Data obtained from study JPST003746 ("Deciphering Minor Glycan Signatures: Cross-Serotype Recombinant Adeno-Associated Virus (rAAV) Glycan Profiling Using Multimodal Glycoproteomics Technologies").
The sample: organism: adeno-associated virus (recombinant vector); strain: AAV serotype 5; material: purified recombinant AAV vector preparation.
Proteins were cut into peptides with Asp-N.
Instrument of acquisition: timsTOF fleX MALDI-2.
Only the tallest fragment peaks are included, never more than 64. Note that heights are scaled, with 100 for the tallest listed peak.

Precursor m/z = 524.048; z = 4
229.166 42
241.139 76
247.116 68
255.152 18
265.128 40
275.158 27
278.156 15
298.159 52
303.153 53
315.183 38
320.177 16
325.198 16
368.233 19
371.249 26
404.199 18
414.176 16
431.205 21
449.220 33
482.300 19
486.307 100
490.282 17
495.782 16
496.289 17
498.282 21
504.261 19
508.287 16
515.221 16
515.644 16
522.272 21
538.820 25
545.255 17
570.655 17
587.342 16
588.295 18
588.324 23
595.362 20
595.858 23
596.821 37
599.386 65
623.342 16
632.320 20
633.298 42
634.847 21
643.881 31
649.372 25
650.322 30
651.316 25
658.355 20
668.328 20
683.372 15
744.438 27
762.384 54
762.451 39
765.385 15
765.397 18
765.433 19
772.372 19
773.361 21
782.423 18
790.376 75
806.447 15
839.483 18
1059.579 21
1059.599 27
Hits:
1. EYRTTRPIGTRYLTRPL, probability 99%
Chemical formula: C93H153N29O26 | Calculated monoisotopic mass: 2092.1542 Da | Intensity explained: 35% | Peptide ends: one end was not made by the enzyme | Residues whose order the peaks leave open: E1-R3, G9-T10, T14-L17
Fragment assignments: 486.31 y4 | 599.39 y5 | 762.45 y6 | 538.82 y9^2+ | 595.36 y10^2+ | 643.88 y11^2+ | 449.22 b3 | 651.32 b5 | 588.32 b10^2+ | 368.23 y3-NH3 | 744.44 y6-H2O | 1059.60 y9-NH3 | 431.21 b3-H2O | 633.30 b5-H2O | 790.38 b6-NH3 | 315.18 GTR internal | 522.27 YRTT internal